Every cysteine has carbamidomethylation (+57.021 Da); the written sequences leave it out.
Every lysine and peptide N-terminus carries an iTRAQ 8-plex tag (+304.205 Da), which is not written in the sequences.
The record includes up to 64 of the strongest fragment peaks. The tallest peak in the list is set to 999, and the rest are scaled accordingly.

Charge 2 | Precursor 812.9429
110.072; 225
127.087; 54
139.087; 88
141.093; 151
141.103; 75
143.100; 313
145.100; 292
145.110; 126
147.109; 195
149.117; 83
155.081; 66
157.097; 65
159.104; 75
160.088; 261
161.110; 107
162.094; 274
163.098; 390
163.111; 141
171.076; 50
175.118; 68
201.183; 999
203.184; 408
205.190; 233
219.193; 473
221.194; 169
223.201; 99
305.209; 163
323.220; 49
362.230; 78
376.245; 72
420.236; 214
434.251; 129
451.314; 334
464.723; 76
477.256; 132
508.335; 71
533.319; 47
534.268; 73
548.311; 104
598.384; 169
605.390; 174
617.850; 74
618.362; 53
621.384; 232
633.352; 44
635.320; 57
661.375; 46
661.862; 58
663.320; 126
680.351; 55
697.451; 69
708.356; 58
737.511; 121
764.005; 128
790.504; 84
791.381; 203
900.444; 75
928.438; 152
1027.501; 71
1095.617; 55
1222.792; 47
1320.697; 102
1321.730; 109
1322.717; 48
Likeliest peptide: DNEQHVFK, confident
Chemical formula: C58[13C]14H113N19[15N]2O21
Calculated monoisotopic mass: 1623.8830 Da
Precursor mass error: -7.2 ppm
Intensity explained: 20%
Backbone bonds with an ion: 6 of 7
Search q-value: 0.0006
From protein: Complement factor B (CFB, P00751)
Residues: 447-454
Species: Homo sapiens
Residues whose order the peaks leave open: N2-E3
Annotation:
451.314  y1
598.384  y2
697.451  y3
420.236  b1
663.320  b3
791.381  b4
928.438  b5
464.723  b5(2+)
1027.501  b6
635.320  a3
900.444  a5
110.072  imm(H)
305.209  whole tag

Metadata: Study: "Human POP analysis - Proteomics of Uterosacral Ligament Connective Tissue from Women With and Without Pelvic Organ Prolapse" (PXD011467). Sample: Homo sapiens. Experimental condition: material: uterosacral ligament connective tissue. Peptides were generated by digestion with trypsin. MS used: Q Exactive.